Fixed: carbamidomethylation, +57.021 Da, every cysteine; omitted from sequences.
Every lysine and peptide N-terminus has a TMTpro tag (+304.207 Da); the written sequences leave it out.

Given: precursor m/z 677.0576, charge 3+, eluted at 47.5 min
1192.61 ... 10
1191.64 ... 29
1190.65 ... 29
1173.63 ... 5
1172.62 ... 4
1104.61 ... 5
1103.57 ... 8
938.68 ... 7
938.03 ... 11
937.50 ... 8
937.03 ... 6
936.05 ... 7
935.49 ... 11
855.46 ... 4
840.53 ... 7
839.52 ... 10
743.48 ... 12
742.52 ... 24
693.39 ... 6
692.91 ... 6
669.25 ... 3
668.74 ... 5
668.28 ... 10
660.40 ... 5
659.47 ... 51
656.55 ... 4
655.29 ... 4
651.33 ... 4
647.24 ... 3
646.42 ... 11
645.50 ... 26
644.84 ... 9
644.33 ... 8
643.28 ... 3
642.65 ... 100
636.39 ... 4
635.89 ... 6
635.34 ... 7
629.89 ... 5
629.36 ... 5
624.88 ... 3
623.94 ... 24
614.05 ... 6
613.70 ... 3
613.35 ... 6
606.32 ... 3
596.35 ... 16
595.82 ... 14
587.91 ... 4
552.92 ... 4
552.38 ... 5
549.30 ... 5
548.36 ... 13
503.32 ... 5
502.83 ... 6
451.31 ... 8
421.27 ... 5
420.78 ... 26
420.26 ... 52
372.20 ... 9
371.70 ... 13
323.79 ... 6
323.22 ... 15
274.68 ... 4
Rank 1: REPSTEVSPPPPK
Reliability: confident
Alternative assignments: n/a
Modified residues: only the fixed ones
Precursor error: +0.4 ppm
Bonds covered: 7 of 12
From protein: Forsythia cell detaching factor protein (KY5_6874c, A0A291QJY9)
Location: 436-448
Organism: Streptomyces formicae
Measured neutral mass: 2028.151 Da
What each peak is: 451.31: y(1); 548.36: y(2); 274.68: y(2)++; 645.50: y(3); 323.22: y(3)++; 742.52: y(4); 371.70: y(4)++; 839.52: y(5); 420.26: y(5)++; 502.83: b(6)++; 1103.57: b(7); 552.38: b(7)++; 1190.65: b(8); 595.82: b(8)++; 644.84: b(9)++; 692.91: b(10)++; 1172.62: b(8)-H2O; 1173.63: b(8)-NH3; 659.47: a(3); 549.30: y(2) isotope; 646.42: y(3) isotope; 743.48: y(4) isotope; 1104.61: b(7) isotope

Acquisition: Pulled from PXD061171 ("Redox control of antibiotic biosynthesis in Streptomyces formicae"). Sample from Streptomyces formicae. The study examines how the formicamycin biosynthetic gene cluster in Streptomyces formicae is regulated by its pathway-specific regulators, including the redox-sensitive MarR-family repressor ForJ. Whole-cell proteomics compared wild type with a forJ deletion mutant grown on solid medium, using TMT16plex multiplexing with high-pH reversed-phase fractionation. Recorded for this sample: material: whole-cell biomass; medium: SFM agar; time: 5 days growth. For digestion, trypsin was used. Mass spectrometer: Orbitrap Eclipse. Fragmentation method: CID. Low-resolution MS/MS; allow 0.5 m/z on fragment masses.